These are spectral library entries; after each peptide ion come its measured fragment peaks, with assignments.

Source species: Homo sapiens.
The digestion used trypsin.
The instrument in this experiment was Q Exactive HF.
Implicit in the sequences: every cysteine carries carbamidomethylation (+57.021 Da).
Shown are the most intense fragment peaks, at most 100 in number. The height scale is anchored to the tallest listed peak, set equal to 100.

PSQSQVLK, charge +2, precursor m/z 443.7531
110.072 [12.1]
129.102 [88.3] (y1-18)
136.076 [25.6]
145.098 [8.7]
147.113 [50.9] (y1)
157.097 [40.6] (a2)
157.133 [8.8]
159.077 [21.3]
175.120 [33.2]
176.357 [7.2]
185.093 [22.8] (b2)
187.071 [17.6]
187.144 [9.4]
191.360 [8.3]
197.128 [30.2]
215.140 [13.6]
216.098 [24.6] (int. SQ)
222.928 [7.5]
225.125 [10.4]
243.137 [9.1]
244.135 [8.4]
244.166 [12.0] (y4^2)
260.198 [23.5] (y2)
263.596 [8.4]
264.626 [8.5]
272.173 [18.0]
283.179 [7.8]
295.139 [12.8] (b3-18)
313.151 [9.1] (b3)
315.167 [17.6] (int. SQV)
359.029 [24.4]
404.261 [9.9]
428.258 [8.7]
431.189 [14.3] (int. SQSQ)
457.251 [35.6]
507.819 [9.2]
515.258 [13.2]
528.244 [19.2] (b5)
574.360 [20.8] (y5)
627.314 [19.9] (b6)
635.311 [12.5]
644.330 [9.2]
685.392 [14.0] (y6-17)
699.367 [8.8]
701.406 [10.5]
702.411 [31.7] (y6)
789.440 [100.0] (y7)
Match confidence: 0.99